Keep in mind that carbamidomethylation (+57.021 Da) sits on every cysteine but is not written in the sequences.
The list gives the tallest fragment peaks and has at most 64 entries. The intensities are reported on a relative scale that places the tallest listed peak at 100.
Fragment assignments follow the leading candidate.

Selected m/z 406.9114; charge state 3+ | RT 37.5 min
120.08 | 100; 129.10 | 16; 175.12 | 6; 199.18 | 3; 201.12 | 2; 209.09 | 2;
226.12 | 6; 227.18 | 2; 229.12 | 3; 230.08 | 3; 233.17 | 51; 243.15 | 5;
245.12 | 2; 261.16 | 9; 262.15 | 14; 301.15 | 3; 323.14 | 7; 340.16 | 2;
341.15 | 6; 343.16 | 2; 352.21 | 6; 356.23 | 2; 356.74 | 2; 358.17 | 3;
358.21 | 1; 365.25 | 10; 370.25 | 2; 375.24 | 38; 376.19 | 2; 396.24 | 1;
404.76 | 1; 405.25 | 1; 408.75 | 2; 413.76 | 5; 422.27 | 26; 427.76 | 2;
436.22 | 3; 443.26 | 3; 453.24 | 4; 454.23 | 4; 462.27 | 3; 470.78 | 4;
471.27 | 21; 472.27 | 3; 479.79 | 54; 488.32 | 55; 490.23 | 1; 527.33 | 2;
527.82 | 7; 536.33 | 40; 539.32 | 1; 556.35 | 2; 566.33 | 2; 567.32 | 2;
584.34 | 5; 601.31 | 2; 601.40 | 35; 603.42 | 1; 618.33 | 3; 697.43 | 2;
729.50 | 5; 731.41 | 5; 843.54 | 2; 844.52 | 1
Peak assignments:
- 175.12: y1
- 262.15: y2
- 375.24: y3
- 488.32: y4
- 601.40: y5
- 729.50: y6
- 365.25: y6²⁺
- 843.54: y7
- 422.27: y7²⁺
- 479.79: y8²⁺
- 536.33: y9²⁺
- 261.16: b2
- 376.19: b3
- 490.23: b4
- 618.33: b5
- 731.41: b6
- 245.12: y2-NH3
- 356.74: y6-NH3²⁺
- 413.76: y7-NH3²⁺
- 471.27: y8-NH3²⁺
- 527.33: y9-H2O²⁺
- 527.82: y9-NH3²⁺
- 358.17: b3-H2O
- 601.31: b5-NH3
- 301.15: b5-NH3²⁺
- 470.78: b8-NH3²⁺
- 233.17: a2
- 199.18: LL-CO internal
- 201.12: LS internal
- 227.18: LL internal
- 229.12: LD internal
- 230.08: DN internal
- 243.15: NK internal
- 343.16: LDN internal
- 356.23: NKL internal
- 120.08: imm F
First choice: FLDNKLLLSR
Confidence in the match: confident
Modifications: none
Formula: C56H95N15O15
Precursor mass error: -0.7 ppm
Intensity explained: 85%
Cleavages seen: 9 of 9

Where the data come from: Sample details: run type: standard. Fragmentation method: HCD. The peptides are synthetic standards.